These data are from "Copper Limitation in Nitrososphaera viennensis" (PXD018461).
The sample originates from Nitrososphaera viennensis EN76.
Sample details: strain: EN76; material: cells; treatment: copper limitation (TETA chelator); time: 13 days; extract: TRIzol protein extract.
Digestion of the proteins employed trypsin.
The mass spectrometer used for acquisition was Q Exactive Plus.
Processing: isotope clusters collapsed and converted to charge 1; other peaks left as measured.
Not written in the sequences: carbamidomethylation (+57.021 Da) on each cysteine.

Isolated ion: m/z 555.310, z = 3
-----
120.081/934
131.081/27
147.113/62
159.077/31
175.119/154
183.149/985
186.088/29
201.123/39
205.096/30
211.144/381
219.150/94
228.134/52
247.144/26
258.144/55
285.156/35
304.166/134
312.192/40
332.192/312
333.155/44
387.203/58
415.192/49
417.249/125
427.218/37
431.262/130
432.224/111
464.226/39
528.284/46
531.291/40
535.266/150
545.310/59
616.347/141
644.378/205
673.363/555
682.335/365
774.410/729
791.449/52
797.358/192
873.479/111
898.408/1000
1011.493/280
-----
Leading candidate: VQGFVIFVTGGQVGQK
Confidence: high, 99%
PTMs: none
Elemental formula: C77H122N20O21
Monoisotopic mass: 1662.9093 Da
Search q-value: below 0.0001
From protein: Deoxyribonuclease/rho motif related TRAM protein (NVIE_026250, A0A060HK34)
Protein's organism: Nitrososphaera viennensis
Precursor neutral mass: 1662.908 Da
Fragment matches:
147.113  y1+
332.192  y3+
431.262  y4+
616.347  y6+
673.363  y7+
774.410  y8+
873.479  y9+
228.134  b2+
285.156  b3+
432.224  b4+
531.291  b5+
644.378  b6+
791.449  b7+
258.144  y2-NH3+
131.081  int. TG-CO
159.077  int. TG
186.088  int. QG
201.123  int. VT
205.096  int. GF
219.150  int. FV-CO
247.144  int. FV
304.166  int. GFV
333.155  int. QGF
417.249  int. GFVI
120.081  F immonium